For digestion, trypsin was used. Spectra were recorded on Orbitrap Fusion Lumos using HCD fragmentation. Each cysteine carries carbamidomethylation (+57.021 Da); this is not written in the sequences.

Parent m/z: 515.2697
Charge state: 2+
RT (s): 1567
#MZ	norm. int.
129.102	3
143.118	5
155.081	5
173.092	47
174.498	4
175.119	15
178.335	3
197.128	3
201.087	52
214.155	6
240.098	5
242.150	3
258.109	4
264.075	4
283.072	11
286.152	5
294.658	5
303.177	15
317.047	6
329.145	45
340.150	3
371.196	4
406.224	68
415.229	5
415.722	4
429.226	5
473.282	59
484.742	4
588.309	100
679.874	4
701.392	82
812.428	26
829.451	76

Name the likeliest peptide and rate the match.
AEQLDGLQR - 0.99

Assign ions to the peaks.
175.119 y_1 +R | 303.177 y_2 +Q | 473.282 y_4 +GL | 588.309 y_5 +D | 294.658 y_5++ | 701.392 y_6 +L | 829.451 y_7 +Q | 415.229 y_7++ | 201.087 b_2 +AE | 329.145 b_3 +Q | 286.152 y_2-NH3 | 812.428 y_7-NH3 | 406.224 y_7-H2O++ | 173.092 a_2 | 214.155 int(QL-CO) | 240.098 int(EQ-H2O) | 242.150 int(QL) | 258.109 int(EQ)

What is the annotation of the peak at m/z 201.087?
Peak at m/z 201.087, assigned b_2: the first 2 residues (AE), charge 1+.